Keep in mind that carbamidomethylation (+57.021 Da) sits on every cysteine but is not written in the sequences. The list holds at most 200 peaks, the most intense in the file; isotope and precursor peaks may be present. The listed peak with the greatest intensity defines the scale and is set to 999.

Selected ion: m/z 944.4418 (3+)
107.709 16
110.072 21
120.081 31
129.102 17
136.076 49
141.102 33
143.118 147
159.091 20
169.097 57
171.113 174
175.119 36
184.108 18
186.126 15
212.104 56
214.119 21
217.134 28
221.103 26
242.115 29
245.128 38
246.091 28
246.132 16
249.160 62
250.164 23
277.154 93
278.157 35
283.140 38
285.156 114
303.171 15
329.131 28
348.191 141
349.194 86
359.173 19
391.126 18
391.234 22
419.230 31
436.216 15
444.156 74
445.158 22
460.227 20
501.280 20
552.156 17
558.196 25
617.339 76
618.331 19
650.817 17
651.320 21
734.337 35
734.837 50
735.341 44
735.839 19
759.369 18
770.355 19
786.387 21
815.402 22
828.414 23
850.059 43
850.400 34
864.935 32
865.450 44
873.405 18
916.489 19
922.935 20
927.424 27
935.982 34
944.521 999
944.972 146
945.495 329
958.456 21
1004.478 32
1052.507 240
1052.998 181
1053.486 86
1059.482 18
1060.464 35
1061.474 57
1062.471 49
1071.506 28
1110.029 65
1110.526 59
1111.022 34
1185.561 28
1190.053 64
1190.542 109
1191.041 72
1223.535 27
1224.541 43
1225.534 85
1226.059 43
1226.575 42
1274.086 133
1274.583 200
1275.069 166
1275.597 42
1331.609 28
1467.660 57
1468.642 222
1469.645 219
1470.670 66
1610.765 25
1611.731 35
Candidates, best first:
  AVNPACDPYDVLTDRWPEDLNSQR - 0.99
Monoisotopic mass: 2830.2981 Da
Error: +1.9 ppm
Bond coverage: 11 of 23
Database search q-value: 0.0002
Protein: Nucleotidyltransferase (RL1943, Q1MHX4)
Residues: 302-325
Precursor neutral mass: 2830.304 Da
Stretches of unproven order: A1-V2, P4-A5, P8-D10, L12-D14, R15-W16, P17-D19, L20-Q23
Peak annotations:
136.076,imm(Y)
143.118,a2
159.091,imm(W)
171.113,b2
175.119,y1
283.140,internal NPA
285.156,b3
329.131,internal PAC
436.216,b5-NH3
444.156,internal PACD
445.158,internal PACD 13C
617.339,y5
650.817,y10^2+
651.320,y10^2+ 13C
815.402,y13^2+
864.935,y14^2+
958.456,y8
1052.507,y17^2+
1110.029,y18^2+
1110.526,y18^2+ 13C
1111.022,y18^2+ 13C2
1190.053,y19^2+
1274.086,y21^2+
1274.583,y21^2+ 13C

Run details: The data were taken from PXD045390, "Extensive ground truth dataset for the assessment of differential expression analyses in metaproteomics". For digestion, trypsin was used. Instrument: Orbitrap Exploris 480, HCD.